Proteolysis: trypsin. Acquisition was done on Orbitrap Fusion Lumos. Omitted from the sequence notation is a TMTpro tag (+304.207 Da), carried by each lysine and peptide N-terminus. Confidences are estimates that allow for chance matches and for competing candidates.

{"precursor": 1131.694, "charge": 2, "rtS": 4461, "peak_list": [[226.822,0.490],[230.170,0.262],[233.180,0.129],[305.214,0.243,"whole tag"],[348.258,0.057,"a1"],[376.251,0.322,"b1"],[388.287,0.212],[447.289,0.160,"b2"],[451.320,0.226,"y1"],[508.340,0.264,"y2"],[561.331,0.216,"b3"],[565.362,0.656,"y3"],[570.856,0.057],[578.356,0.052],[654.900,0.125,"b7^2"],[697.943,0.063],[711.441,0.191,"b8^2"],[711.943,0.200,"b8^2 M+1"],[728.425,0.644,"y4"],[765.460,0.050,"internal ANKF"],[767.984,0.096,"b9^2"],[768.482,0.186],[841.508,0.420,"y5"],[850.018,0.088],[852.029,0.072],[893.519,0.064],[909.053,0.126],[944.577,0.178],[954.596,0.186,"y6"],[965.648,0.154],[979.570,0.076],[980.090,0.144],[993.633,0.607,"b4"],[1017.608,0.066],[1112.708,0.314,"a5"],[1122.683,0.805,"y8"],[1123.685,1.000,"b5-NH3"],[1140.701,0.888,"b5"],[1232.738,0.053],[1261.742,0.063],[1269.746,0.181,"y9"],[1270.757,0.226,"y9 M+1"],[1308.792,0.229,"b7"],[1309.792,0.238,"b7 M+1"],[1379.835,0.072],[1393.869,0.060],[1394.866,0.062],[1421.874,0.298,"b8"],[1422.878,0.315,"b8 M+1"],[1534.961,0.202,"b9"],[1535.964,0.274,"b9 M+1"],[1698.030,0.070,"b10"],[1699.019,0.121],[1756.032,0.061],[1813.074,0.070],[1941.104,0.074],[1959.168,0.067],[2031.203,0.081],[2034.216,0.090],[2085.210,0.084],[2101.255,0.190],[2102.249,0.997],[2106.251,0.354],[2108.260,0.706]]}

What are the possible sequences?
AANKFPAIIYGGK (high, 99%)

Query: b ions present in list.
b1, b2, b3, b4, b5, b7, b8, b9 and b10.

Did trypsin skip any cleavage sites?
1 altogether: after K4.

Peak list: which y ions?
y1, y2, y3, y4, y5, y6, y8 and y9.

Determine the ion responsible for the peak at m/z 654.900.
The ion b7^2 accounts for m/z 654.900: the first 7 residues (AANKFPA), charge 2+.